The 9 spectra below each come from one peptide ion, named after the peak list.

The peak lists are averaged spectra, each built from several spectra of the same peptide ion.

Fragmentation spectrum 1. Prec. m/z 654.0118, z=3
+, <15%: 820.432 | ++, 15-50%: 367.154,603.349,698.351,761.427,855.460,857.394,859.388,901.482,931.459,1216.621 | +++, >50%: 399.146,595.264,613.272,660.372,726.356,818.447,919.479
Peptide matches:
1. DPN(deam)ATIIMLATGTGIAPFR | very strong, 99%
Order taken from the database: D1-A4, T5-I6, L9-A10, I15-R19
Annotation:
399.146,b4
595.264,b6-18
603.349,y5
613.272,b6
660.372,y6
726.356,b7
761.427,y7
818.447,y8
857.394,b8
901.482,y9-18
919.479,y9
1216.621,y12-18

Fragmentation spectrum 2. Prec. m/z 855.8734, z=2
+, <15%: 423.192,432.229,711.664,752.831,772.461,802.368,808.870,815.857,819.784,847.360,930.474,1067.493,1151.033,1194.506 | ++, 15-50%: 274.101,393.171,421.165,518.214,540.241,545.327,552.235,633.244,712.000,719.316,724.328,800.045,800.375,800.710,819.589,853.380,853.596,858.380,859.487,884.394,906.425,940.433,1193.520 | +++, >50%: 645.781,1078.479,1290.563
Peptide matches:
1. ASDFPDPQEYEAWR | very strong, 99%
Order taken from the database: A1-D3, P7-Q8, Y10-E11, A12-R14
Annotation:
274.101,b3
393.171,a4
421.165,b4
432.229,y3
518.214,b5
633.244,b6
645.781,y10^2
719.316,y11^2
724.328,y5
847.360,precursor-17^2
853.380,y6
1078.479,y8
1193.520,y9
1194.506,y9 iso1
1290.563,y10

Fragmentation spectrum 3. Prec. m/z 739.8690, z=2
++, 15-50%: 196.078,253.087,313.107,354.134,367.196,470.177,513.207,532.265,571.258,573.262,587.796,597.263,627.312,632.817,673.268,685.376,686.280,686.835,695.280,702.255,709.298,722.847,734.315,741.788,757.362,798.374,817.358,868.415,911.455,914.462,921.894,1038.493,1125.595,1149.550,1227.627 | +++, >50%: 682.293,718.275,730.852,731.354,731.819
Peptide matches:
1. DHTTLLLNC(cam)YTK | strong, 90%
Order taken from the database: D1-H2, T4-L5, L7-N8, C9-K12
Annotation:
253.087,b2
354.134,b3
571.258,y4
730.852,precursor-18^2
731.354,precursor-17^2
798.374,y6
911.455,y7
1125.595,y9

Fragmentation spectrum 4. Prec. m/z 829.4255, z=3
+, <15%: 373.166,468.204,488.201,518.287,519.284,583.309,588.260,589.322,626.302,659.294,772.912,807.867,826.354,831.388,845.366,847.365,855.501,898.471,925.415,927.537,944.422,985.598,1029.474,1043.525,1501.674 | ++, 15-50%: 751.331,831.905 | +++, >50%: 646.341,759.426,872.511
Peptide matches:
1. AEATDVAN(deam)AVLDGSDAILLGAETLR | strong, 90%
Order taken from the database: A1-T4, V6-A16, E22-R25
Annotation:
373.166,b4
488.201,b5
518.287,y4
519.284,y4 iso1
589.322,y5
646.341,y6
759.426,y7
826.354,b9-18
855.501,y8-17
872.511,y8
925.415,b10-18
985.598,y9
1501.674,b16

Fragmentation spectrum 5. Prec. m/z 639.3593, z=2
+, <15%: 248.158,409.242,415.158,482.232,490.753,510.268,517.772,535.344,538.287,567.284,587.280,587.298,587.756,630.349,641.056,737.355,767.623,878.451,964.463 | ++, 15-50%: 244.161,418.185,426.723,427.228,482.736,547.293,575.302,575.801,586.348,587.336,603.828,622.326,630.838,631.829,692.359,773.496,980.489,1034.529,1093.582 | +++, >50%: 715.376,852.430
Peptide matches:
1. ALIQHEWRPK | very strong, 99%
Order taken from the database: P9-K10
Annotation:
244.161,y2
409.242,b4-17
426.723,y6^2
482.232,y7-17^2
490.753,y7^2
517.772,b8^2
538.287,y8-18^2
547.293,y8^2
586.348,y4
603.828,y9^2
630.349,precursor-18^2
630.838,precursor-17^2
692.359,b6
715.376,y5
852.430,y6
878.451,b7
980.489,y7
1034.529,b8
1093.582,y8

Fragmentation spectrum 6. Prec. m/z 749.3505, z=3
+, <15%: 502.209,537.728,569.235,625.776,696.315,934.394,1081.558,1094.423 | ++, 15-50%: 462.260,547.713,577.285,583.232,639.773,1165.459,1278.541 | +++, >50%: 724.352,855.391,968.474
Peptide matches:
1. DGYYIHGQC(cam)AIIMFDVTSR | strong, 90%
Order taken from the database: D1-Q8, V16-R19
Annotation:
462.260,y4
547.713,b9^2
577.285,y5
583.232,b10^2
639.773,b11^2
696.315,b12^2
724.352,y6
855.391,y7
934.394,b8
968.474,y8
1081.558,y9
1094.423,b9
1165.459,b10
1278.541,b11

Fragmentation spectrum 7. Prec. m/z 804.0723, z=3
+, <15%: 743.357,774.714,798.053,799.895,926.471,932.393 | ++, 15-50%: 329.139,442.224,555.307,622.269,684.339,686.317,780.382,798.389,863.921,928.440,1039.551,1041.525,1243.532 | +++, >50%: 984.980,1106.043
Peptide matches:
1. AQEILEELLKPVDESQDYYK | strong, 90%
Order taken from the database: E7-L8, P11-D13, E14-K20
Annotation:
329.139,b3
442.224,b4
555.307,b5
622.269,y10^2
686.317,y11^2
780.382,y19^3
798.053,precursor-18^3
798.389,precursor-17^3
863.921,y14^2
926.471,b8
928.440,y15^2
932.393,y7
984.980,y16^2
1039.551,b9
1041.525,y17^2
1106.043,y18^2
1243.532,y10

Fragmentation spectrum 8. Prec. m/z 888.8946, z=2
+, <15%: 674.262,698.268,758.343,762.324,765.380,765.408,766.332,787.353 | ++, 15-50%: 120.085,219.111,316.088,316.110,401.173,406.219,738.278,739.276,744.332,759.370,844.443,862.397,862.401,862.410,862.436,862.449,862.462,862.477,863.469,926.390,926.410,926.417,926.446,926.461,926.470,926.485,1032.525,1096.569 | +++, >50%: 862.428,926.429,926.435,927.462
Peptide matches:
1. AFADEM(ox)GIPFM(ox)ETSAK | strong, 90%
Order taken from the database: A1-F2, D4-M6, P9-E12, T13-K16
Annotation:
219.111,b2
406.219,y4
738.278,b7
744.332,y13^2
765.380,y7-64
787.353,b8-64
862.428,y8-64
926.429,y8
1032.525,y10-64
1096.569,y10

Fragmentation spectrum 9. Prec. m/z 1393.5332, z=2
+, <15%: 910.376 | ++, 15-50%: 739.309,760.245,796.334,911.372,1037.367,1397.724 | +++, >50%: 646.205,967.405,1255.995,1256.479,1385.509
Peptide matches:
1. DC(cam)PSADGGGGYGGGGYGGGGYGGGGGGGGGC(cam)FK | strong, 90%
Order taken from the database: D1-C2, P3-D6, G9-Y11, G12-Y21, G26-K33
Annotation:
646.205,b6
739.309,y8
760.245,b8
796.334,y9
910.376,y11
967.405,y12
1037.367,b11
1255.995,y31^2
1256.479,y31^2 iso1

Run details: Sample: Zea mays. Fragmentation type: CID.